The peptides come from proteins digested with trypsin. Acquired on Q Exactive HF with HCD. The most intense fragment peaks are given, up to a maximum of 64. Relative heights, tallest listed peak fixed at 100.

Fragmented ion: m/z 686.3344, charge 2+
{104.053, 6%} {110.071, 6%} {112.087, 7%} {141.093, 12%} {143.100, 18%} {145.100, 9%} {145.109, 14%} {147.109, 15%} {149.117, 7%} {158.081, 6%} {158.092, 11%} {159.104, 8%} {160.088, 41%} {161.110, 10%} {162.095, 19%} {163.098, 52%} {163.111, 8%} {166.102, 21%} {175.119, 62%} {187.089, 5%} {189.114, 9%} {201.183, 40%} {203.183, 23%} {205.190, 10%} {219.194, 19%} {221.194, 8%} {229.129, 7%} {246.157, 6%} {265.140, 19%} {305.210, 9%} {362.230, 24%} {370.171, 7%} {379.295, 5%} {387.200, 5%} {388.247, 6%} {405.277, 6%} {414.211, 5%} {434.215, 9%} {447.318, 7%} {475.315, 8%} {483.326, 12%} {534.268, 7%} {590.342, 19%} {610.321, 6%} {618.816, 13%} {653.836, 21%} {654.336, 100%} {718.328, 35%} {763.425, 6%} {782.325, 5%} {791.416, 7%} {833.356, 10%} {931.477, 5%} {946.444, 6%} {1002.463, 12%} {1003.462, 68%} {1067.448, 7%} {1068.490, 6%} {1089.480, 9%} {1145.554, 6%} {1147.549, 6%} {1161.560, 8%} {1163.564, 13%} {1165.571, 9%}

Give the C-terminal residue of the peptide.
R (arginine).

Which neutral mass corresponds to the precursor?
1370.654 Da, calculated as (m/z − 1.00728) × 2.

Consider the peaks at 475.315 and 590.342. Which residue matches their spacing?
gap=115.027; residue=aspartate (D); residue mass=115.027

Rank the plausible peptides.
(itraq8)-GLDSNM(ox)GMAR
Probability correct: 0.95

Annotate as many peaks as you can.
175.119: y1
246.157: y2
434.215: y4
782.325: y7
362.230: b1
475.315: b2
590.342: b3
791.416: b5
158.092: y1-17
229.129: y2-17
718.328: y7-64
833.356: y8-64
931.477: b7-64
447.318: a2
763.425: a5
654.336: p-64^2
104.053: imm. M
112.087: imm. R-17
305.210: intact tag

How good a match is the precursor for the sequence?
Computed m/z 686.3367, giving -3.4 ppm error.

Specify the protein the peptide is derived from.
Peptidase (MAE_02590, B0JM64), residues 458 to 467.

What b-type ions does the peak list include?
b1, b2, b3 and b5.

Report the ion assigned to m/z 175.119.
That peak, m/z 175.119, is y1: the last residue (R), charge 1+.